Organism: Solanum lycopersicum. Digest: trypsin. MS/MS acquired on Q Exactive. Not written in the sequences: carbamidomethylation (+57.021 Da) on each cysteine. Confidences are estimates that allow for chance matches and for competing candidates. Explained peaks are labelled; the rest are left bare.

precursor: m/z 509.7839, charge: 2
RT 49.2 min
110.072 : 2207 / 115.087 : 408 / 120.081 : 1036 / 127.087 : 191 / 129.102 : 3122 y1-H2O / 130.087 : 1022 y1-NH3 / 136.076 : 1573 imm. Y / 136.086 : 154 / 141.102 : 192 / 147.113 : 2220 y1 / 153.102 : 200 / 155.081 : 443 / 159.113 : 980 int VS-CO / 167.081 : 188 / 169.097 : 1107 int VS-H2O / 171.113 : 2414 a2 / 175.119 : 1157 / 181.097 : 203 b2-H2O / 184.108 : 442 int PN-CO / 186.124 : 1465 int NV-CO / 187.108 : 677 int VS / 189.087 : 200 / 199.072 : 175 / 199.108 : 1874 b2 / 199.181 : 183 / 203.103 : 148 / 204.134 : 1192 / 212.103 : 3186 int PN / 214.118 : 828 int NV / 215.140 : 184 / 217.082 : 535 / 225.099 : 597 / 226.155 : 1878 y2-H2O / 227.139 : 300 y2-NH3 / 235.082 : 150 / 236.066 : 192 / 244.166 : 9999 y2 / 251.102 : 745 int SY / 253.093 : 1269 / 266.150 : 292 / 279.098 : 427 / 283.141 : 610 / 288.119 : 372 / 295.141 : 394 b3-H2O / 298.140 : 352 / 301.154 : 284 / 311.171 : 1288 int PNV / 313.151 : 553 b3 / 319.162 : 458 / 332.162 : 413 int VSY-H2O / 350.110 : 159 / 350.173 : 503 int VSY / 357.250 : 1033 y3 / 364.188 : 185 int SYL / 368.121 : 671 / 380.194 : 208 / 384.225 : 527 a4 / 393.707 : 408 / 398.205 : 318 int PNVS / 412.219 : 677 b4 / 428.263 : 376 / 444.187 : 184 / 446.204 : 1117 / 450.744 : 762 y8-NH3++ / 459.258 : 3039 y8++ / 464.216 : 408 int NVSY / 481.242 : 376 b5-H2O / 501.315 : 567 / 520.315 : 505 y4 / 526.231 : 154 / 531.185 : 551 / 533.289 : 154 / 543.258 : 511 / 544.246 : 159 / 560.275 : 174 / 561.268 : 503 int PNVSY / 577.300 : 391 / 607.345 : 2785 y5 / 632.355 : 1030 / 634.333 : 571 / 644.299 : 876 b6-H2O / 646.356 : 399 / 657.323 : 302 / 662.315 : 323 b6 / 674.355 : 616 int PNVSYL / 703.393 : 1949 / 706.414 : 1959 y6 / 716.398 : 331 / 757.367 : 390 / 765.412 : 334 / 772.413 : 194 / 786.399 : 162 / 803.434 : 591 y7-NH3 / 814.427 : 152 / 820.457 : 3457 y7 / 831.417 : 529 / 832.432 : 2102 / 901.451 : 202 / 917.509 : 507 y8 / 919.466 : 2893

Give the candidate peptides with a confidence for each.
TPNVSYLPK, probability 99%

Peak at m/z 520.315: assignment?
That peak, m/z 520.315, is y4: the last 4 residues (YLPK), charge 1+.